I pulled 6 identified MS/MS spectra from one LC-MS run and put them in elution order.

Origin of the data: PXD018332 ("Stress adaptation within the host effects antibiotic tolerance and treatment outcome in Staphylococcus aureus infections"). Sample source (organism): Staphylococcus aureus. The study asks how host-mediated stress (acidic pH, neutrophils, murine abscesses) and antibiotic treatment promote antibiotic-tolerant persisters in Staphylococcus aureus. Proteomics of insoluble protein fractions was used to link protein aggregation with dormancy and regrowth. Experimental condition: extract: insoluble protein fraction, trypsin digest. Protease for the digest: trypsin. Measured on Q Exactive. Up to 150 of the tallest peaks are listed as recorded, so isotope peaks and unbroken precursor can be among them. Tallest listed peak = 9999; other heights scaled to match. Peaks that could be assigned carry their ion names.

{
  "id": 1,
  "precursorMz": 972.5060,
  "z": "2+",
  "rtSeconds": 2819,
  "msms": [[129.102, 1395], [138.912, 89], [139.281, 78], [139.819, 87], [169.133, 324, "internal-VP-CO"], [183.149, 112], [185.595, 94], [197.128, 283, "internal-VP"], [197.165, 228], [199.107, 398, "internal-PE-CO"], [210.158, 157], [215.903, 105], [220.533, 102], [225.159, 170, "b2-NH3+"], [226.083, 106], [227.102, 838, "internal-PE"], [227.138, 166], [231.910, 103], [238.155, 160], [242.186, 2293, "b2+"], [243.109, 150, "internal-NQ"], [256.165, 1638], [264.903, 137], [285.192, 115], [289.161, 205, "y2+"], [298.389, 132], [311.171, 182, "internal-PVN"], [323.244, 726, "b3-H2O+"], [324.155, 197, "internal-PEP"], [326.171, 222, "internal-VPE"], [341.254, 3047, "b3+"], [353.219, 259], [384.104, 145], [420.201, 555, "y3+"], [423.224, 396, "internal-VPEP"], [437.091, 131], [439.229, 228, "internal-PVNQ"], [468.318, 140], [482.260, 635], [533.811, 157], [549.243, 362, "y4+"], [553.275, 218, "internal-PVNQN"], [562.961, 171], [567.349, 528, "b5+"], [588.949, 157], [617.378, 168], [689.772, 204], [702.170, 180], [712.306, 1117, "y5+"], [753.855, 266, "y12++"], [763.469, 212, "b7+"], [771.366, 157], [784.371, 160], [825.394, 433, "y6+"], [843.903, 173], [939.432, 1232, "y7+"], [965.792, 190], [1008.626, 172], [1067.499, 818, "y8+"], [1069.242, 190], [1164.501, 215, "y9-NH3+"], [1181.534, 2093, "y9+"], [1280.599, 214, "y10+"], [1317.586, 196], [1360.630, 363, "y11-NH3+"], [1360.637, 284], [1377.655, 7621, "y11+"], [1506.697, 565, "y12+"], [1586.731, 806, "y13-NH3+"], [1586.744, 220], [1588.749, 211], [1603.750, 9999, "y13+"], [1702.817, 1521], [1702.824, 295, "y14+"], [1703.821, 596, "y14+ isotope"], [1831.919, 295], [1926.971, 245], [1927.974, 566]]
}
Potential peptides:
1. LKVPEPVNQNIYEMNR (0.99)

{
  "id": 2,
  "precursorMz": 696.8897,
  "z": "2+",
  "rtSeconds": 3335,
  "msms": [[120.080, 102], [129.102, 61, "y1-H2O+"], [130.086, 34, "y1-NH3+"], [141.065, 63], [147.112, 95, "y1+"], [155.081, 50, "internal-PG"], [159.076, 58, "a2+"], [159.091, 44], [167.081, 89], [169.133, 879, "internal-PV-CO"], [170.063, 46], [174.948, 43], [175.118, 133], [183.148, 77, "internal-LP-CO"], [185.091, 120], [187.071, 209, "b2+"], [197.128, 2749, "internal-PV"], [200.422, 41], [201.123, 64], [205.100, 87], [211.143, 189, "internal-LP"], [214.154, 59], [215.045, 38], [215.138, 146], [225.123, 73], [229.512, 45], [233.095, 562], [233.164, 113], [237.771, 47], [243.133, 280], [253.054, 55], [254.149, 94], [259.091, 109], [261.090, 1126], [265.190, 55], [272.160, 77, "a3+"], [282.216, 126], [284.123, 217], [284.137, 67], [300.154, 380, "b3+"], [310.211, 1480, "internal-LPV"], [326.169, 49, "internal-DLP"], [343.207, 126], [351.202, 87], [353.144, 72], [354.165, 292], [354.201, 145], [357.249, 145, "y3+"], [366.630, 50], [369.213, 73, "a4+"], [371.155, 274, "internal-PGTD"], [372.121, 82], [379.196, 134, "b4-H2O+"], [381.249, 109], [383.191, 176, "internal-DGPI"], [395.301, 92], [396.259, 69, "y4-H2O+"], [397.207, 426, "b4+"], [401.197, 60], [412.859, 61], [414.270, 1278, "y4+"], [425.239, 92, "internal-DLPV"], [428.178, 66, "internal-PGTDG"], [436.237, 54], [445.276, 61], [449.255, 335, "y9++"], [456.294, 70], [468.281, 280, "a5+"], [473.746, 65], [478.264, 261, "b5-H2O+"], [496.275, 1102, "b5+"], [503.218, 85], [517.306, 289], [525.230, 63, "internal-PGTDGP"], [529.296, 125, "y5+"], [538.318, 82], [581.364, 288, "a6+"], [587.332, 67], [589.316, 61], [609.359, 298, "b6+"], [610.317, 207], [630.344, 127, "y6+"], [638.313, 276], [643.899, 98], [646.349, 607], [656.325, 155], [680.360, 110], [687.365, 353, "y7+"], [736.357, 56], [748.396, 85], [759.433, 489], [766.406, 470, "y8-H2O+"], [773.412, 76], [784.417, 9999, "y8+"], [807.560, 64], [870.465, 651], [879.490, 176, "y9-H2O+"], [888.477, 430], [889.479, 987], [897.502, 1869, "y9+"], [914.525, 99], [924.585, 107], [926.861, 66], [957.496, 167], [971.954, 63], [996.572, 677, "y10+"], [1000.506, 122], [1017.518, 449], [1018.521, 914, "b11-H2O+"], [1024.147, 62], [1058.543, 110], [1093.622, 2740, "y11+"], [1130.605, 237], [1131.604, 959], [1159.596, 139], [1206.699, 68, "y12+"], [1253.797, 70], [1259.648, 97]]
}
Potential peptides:
1. ADLPVIPGTDGPIK (0.99)
Probably co-isolated: MELEEIETQLR/2 at m/z 695.85, with y1+ 175.118, b2+ 261.090, b4+ 503.218, y4+ 517.306, y5+ 646.349, y6+ 759.433, y7+ 888.477, y8+ 1017.518, y9+ 1130.605, y10+ 1259.648

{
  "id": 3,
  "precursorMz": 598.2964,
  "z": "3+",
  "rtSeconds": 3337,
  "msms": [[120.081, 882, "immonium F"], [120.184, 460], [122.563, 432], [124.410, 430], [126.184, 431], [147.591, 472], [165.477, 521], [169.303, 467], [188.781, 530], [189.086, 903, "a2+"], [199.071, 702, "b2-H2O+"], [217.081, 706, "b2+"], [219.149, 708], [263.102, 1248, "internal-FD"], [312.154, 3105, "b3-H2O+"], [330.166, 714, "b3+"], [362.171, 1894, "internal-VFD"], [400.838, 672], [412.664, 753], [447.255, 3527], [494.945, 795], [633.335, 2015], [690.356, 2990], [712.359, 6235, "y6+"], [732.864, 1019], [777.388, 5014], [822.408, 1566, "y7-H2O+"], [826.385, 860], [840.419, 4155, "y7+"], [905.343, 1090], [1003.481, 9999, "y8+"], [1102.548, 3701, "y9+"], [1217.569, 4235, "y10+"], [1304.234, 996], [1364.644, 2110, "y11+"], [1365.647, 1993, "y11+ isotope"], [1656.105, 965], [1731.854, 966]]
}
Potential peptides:
1. DTLVFDVYQGEHLEK (0.99)

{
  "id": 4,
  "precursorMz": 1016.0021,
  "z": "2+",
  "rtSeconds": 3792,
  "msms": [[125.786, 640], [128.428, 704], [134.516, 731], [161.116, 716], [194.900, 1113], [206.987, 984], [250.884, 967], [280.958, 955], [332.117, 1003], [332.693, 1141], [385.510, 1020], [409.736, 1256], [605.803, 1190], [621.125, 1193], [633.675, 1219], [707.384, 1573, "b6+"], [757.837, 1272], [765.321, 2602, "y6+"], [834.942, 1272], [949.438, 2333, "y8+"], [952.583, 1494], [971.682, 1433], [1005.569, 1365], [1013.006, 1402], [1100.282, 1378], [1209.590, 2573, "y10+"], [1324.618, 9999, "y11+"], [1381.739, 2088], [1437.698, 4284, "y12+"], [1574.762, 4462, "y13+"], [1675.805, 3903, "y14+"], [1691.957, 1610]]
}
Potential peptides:
1. NQITHIDFLAINMSEER (0.90)

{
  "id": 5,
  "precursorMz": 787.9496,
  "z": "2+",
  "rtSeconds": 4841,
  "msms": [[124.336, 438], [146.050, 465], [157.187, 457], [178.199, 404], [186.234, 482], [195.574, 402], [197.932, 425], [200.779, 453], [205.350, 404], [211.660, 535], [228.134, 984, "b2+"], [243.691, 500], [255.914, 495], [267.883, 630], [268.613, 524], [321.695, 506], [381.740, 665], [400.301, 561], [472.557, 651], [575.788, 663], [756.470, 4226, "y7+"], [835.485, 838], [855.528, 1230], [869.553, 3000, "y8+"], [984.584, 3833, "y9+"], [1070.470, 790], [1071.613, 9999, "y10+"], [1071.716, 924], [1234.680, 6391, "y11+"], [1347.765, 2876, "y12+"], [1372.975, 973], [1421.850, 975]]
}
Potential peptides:
1. LNLYSDIGNIIALR (0.90)

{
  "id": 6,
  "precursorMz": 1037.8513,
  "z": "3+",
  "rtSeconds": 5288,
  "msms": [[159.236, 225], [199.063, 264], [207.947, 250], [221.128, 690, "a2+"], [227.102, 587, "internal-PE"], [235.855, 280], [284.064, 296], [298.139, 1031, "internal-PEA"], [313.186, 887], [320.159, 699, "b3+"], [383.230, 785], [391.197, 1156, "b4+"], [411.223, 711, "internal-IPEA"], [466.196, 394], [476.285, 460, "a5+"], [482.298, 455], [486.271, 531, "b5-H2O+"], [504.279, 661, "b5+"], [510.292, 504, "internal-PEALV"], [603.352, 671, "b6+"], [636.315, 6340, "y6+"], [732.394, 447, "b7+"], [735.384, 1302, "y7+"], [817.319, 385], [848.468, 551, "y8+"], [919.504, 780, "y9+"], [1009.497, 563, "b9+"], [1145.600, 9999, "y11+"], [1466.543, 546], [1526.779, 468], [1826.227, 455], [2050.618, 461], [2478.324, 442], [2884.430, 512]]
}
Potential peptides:
1. TFAAIVENYQNEDGTVTIPEALVPFMGGK (0.90)